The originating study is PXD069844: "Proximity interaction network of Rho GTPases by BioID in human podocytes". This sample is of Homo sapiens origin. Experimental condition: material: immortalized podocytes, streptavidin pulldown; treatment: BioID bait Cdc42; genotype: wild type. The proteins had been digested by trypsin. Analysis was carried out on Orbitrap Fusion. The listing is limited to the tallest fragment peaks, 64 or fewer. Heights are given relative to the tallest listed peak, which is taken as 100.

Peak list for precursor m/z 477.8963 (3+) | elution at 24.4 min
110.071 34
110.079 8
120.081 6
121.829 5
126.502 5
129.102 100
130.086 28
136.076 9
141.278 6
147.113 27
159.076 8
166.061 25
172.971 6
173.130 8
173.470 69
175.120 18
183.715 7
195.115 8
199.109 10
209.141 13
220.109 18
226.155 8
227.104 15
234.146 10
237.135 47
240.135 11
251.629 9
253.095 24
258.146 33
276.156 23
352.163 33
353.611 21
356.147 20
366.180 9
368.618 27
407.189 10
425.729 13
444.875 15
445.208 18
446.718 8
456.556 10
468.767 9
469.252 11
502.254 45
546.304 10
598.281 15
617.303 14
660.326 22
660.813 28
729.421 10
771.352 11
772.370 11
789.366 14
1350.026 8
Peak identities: 147.113 y1 | 276.156 y2 | 502.254 y4 | 251.629 y4^2+ | 660.326 y6 | 789.366 y7 | 598.281 y10^2+ | 444.875 y11^3+ | 237.135 b2 | 352.163 b3 | 772.370 b6 | 129.102 y1-H2O | 130.086 y1-NH3 | 258.146 y2-H2O | 771.352 y7-H2O | 209.141 a2 | 356.147 internal PEE | 110.071 immonium H | 136.076 immonium Y | 445.208 y11^3+ isotope
Match: VHDYKEGTPEEK 99%
Formula: C62H94N16O23; Calculated monoisotopic mass: 1430.6678 Da; Error: -0.5 ppm; Measured neutral mass: 1430.667 Da; Residues the ladder does not order: Y4-K5, G7-T8, P9-E10